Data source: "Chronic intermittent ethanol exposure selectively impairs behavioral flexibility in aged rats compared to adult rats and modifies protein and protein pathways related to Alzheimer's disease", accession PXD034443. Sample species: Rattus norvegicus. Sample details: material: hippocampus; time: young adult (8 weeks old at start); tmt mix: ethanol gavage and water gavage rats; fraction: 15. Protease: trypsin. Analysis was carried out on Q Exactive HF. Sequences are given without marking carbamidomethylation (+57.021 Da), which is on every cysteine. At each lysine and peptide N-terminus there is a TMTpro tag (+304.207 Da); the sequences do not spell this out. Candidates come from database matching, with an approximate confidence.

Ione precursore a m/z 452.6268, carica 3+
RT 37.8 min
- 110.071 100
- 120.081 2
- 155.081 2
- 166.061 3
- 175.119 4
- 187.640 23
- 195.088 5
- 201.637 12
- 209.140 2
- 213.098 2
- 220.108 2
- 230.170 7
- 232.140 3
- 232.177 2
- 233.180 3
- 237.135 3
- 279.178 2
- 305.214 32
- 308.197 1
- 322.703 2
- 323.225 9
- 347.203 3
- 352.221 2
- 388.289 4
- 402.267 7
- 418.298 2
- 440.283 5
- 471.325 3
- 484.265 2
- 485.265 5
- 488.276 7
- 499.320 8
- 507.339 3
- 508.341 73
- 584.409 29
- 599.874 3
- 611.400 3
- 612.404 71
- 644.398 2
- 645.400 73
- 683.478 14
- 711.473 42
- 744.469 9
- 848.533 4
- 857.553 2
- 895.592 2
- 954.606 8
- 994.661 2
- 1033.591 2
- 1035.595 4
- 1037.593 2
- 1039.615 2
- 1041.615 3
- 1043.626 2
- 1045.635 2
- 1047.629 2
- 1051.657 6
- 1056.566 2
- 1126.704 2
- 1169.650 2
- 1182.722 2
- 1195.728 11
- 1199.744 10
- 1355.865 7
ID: PPLVHGK (98%)
Calculated monoisotopic mass: 1354.8582 Da
Mass error: +0.3 ppm
Bonds covered: 5 of 6
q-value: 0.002
Taxon: Rattus norvegicus
Neutral mass: 1354.859 Da
Order taken from the database: G6-K7
Labelled peaks:
- 110.071 100 <imm(H)>
- 120.081 2 <?>
- 155.081 2 <?>
- 166.061 3 <?>
- 175.119 4 <?>
- 187.640 23 <?>
- 195.088 5 <HG internal>
- 201.637 12 <?>
- 209.140 2 <VH-CO internal>
- 213.098 2 <?>
- 220.108 2 <?>
- 230.170 7 <?>
- 232.140 3 <?>
- 232.177 2 <?>
- 233.180 3 <?>
- 237.135 3 <VH internal>
- 279.178 2 <?>
- 305.214 32 <tag ion>
- 308.197 1 <?>
- 322.703 2 <?>
- 323.225 9 <?>
- 347.203 3 <?>
- 352.221 2 <?>
- 388.289 4 <?>
- 402.267 7 <b1>
- 418.298 2 <?>
- 440.283 5 <?>
- 471.325 3 <a2>
- 484.265 2 <?>
- 485.265 5 <?>
- 488.276 7 <?>
- 499.320 8 <b2>
- 507.339 3 <?>
- 508.341 73 <y2>
- 584.409 29 <a3>
- 599.874 3 <?>
- 611.400 3 <?>
- 612.404 71 <b3>
- 644.398 2 <?>
- 645.400 73 <y3>
- 683.478 14 <a4>
- 711.473 42 <b4>
- 744.469 9 <y4>
- 848.533 4 <b5>
- 857.553 2 <y5>
- 895.592 2 <?>
- 954.606 8 <y6>
- 994.661 2 <?>
- 1033.591 2 <?>
- 1035.595 4 <?>
- 1037.593 2 <?>
- 1039.615 2 <?>
- 1041.615 3 <?>
- 1043.626 2 <?>
- 1045.635 2 <?>
- 1047.629 2 <?>
- 1051.657 6 <?>
- 1056.566 2 <?>
- 1126.704 2 <?>
- 1169.650 2 <?>
- 1182.722 2 <?>
- 1195.728 11 <?>
- 1199.744 10 <?>
- 1355.865 7 <prec>